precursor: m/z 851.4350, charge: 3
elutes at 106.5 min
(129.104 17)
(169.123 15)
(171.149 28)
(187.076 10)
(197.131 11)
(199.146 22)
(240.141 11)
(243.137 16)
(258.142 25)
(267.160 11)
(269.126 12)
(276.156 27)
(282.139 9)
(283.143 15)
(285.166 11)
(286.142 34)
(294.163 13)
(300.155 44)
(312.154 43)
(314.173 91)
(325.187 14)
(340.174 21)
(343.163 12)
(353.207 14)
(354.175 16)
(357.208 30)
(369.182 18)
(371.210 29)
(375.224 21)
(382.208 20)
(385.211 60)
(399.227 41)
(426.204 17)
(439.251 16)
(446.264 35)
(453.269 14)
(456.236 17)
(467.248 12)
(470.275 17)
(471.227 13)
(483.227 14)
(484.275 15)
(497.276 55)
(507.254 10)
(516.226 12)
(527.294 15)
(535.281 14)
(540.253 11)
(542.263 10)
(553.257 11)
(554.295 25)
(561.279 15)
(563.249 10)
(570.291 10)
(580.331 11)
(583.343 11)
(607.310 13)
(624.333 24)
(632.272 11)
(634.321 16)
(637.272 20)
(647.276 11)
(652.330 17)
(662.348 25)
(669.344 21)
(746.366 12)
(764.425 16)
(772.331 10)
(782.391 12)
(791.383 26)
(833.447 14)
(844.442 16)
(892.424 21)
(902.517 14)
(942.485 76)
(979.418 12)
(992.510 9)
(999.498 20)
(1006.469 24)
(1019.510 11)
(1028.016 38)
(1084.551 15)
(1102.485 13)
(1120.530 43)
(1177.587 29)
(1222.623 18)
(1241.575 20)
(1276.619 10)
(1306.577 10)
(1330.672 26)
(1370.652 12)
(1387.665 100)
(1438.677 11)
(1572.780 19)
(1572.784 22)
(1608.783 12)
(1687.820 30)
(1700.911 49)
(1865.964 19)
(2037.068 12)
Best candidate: VVDALGNPVDGKGPLNNTETDAVEK
Confidence: 0.99
Modified residues: none
Molecular formula: C108H178N30O41
Monoisotopic mass: 2551.2766 Da
Cleavages seen: 19 of 24
Neutral mass: 2551.283 Da
Order taken from the database: P8-V9, G11-K12, P14-L15, E24-K25
Marked peaks:
y1-H2O: 129.104
a2: 171.149
internal PV: 197.131
b2: 199.146
y2-H2O: 258.142
internal GNP: 269.126
y2: 276.156
internal VDA: 286.142
internal DAL: 300.155
b3: 314.173
internal PLN: 325.187
y3-H2O: 357.208
internal PVDG: 369.182
y3: 375.224
internal LGNP: 382.208
b4: 385.211
internal VDAL: 399.227
internal NPVD: 426.204
y4: 446.264
internal PVDGK: 497.276
internal PVDGKG: 554.295
y5: 561.279
b7-NH3: 652.330
y6: 662.348
b7: 669.344
y7: 791.383
y8: 892.424
y18 2+: 942.485
y19 2+: 999.498
y9: 1006.469
b11-H2O: 1019.510
y20 2+: 1028.016
y21 2+: 1084.551
y10-H2O: 1102.485
y10: 1120.530
y23 2+: 1177.587
b13: 1222.623
y12: 1330.672
y13-NH3: 1370.652
y13: 1387.665
y15: 1572.784
y16: 1687.820
y18-H2O: 1865.964

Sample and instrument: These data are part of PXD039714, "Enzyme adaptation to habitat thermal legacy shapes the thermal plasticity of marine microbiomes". The sample: organism: marine sediment microbial community; material: marine sediment proteome. enzyme=trypsin. The measurements were made on TripleTOF 5600.